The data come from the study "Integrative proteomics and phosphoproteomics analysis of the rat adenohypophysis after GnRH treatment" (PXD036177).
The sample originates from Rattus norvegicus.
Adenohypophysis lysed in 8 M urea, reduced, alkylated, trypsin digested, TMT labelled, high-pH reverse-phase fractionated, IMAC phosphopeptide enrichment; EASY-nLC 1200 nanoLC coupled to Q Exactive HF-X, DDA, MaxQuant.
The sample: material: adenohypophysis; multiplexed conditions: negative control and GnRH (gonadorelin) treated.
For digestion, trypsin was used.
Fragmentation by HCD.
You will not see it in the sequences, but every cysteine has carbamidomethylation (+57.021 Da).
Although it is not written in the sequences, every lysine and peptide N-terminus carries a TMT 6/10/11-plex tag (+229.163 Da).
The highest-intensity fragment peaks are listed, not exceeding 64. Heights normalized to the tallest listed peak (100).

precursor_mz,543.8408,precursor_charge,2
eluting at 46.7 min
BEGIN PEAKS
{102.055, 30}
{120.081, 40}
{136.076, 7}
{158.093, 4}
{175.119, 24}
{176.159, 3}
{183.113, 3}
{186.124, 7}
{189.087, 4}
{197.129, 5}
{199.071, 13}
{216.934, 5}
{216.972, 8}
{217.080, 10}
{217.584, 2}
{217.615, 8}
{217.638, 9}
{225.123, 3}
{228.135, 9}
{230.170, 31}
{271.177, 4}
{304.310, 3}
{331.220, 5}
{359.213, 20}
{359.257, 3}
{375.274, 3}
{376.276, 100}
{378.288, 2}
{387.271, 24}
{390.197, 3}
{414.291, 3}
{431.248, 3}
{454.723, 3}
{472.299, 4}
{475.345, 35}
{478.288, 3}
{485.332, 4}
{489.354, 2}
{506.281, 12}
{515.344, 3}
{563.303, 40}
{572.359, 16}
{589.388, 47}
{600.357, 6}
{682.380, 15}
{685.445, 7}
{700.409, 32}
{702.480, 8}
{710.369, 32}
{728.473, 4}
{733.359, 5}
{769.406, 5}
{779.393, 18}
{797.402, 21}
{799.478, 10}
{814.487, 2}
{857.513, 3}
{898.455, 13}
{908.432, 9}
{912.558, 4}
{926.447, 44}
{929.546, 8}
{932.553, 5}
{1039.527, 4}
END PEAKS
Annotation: 175.12 -> y1 +R; 387.27 -> y3 +VL; 728.47 -> y6 +LLD; 359.21 -> b1 +E; 472.30 -> b2 +L; 700.41 -> b4 +LD; 799.48 -> b5 +V; 912.56 -> b6 +L; 158.09 -> y1-NH3; 271.18 -> y2-NH3; 331.22 -> a1; 102.06 -> Imm-E; 230.17 -> cleaved tag
Suggested sequence: ELLDVLR [90%]
Chemical formula: C46[13C]4H88N11[15N]O14
Monoisotopic mass: 1085.6647 Da
Share of listed intensity explained: 24%
Bonds covered: 5 of 6
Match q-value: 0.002
Neutral mass: 1085.667 Da